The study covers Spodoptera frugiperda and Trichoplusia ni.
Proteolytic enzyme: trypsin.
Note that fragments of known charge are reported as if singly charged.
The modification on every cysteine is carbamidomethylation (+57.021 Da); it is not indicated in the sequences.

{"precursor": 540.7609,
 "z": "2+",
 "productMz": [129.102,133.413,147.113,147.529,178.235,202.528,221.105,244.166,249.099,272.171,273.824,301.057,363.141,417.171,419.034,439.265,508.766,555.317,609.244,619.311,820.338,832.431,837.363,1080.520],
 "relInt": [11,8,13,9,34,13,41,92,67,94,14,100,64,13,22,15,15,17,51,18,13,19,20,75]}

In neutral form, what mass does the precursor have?
1079.507 Da [(m/z − 1.00728) × 2].

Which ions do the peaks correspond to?
147.113 y1, 244.166 y2, 619.311 y5, 832.431 y7, 249.099 b2, 363.141 b3, 609.244 b5, 837.363 b7, 129.102 y1-H2O, 555.317 y5-CH4SO, 820.338 b7-NH3, 221.105 a2, 508.766 precursor-CH4SO(2+), 1080.520 precursor

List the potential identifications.
(pyro)-QHNVM(ox)VEPK 99%